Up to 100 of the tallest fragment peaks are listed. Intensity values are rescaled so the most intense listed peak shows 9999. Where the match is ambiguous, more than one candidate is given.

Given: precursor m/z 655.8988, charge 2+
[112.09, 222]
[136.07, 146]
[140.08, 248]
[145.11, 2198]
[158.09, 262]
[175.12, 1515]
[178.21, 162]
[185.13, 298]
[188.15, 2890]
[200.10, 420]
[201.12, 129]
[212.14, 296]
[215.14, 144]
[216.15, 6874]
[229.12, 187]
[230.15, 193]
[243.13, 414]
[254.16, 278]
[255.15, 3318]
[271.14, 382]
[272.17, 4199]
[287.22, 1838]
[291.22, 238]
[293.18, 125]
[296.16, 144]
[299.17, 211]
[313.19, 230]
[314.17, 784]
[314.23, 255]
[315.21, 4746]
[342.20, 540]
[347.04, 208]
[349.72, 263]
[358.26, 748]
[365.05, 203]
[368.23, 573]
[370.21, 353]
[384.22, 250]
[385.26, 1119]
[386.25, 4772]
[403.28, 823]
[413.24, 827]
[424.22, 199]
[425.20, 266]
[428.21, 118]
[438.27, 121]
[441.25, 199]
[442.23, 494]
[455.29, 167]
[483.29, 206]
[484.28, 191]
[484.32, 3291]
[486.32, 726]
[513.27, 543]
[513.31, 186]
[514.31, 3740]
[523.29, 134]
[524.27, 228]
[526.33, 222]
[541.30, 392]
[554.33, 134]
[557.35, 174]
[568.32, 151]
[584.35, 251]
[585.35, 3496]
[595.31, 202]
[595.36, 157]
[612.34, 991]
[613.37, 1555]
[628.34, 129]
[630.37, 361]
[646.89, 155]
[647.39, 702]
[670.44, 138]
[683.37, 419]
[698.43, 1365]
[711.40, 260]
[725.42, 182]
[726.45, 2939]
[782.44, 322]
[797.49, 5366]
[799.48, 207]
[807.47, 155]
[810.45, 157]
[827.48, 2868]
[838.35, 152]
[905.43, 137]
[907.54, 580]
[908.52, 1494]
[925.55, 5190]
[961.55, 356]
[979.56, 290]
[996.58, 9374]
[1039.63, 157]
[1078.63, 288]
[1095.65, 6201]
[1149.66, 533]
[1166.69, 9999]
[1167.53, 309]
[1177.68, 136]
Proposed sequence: [iTRAQ4plex]-AVAQALEVIPR, high, 99%
Modifications: an iTRAQ 4-plex tag on the N-terminus
Chemical formula: C56[13C]3H103N16[15N]O16
Mass error: -0.7 ppm
Share of listed intensity explained: 80%
Bonds covered: 10 of 10
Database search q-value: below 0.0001
Protein match: T-complex protein 1 subunit gamma (Cct3, P80318)
Peak identities: 175.12 y1 | 272.17 y2 | 385.26 y3 | 484.32 y4 | 613.37 y5 | 726.45 y6 | 797.49 y7 | 925.55 y8 | 996.58 y9 | 1095.65 y10 | 216.15 b1 | 315.21 b2 | 386.25 b3 | 514.31 b4 | 585.35 b5 | 698.43 b6 | 827.48 b7 | 1039.63 b9 | 158.09 y1-NH3 | 254.16 y2-H2O | 255.15 y2-NH3 | 368.23 y3-NH3 | 595.36 y5-H2O | 907.54 y8-H2O | 979.56 y9-NH3 | 1078.63 y10-NH3 | 568.32 b5-NH3 | 810.45 b7-NH3 | 188.15 a1 | 287.22 a2 | 358.26 a3 | 486.32 a4 | 557.35 a5 | 670.44 a6 | 799.48 a7 | 646.89 prec-H2O++ | 647.39 prec-NH3++ | 185.13 internal AL | 200.10 internal AQ | 201.12 internal EV-CO | 229.12 internal EV | 243.13 internal LE | 271.14 internal AQA | 296.16 internal ALE-H2O | 299.17 internal VAQ | 313.19 internal QAL | 314.17 internal ALE | 342.20 internal LEV | 370.21 internal VAQA | 384.22 internal AQAL | 413.24 internal ALEV | 442.23 internal QALE | 455.29 internal LEVI | 112.09 immonium R-NH3 | 145.11 intact tag

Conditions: Biological source: Mus musculus. Conditions of this sample: material: sperm; itraq mix: Cmtm4 knockout and wild type. Proteolysis: trypsin. Data were collected on Q Exactive.